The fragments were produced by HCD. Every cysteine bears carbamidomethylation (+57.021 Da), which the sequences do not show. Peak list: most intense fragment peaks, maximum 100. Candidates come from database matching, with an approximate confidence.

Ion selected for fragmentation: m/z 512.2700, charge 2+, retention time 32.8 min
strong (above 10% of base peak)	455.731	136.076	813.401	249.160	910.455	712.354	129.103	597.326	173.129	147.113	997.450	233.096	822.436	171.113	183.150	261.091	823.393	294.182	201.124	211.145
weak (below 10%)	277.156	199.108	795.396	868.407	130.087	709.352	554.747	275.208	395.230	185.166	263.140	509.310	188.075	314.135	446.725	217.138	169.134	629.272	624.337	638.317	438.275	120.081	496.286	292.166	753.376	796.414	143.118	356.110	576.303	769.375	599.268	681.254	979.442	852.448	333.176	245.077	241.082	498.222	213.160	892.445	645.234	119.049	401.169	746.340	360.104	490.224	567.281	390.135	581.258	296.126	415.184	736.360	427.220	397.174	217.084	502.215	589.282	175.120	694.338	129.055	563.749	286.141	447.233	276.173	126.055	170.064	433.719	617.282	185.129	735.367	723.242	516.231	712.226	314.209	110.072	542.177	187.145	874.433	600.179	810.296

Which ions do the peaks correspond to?
147.113 is y1; 294.182 is y2; 395.230 is y3; 597.326 is y5; 712.354 is y6; 813.401 is y7; 910.455 is y8; 455.731 is y8^2; 211.145 is b2; 427.220 is b4; 129.103 is y1-H2O; 130.087 is y1-NH3; 276.173 is y2-H2O; 277.156 is y2-NH3; 694.338 is y6-H2O; 795.396 is y7-H2O; 892.445 is y8-H2O; 446.725 is y8-H2O^2; 183.150 is a2; 171.113 is internal PT-CO; 199.108 is internal PT; 217.084 is internal TD; 296.126 is internal PTD-H2O; 314.135 is internal PTD; 415.184 is internal PTDT; 516.231 is internal PTDTT; 617.282 is internal PTDTTT; 120.081 is immonium F

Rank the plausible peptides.
LPTDTTTFK
Match probability: 0.90
Close rivals: n/a

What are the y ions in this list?
y1, y2, y3, y5, y6, y7 and y8.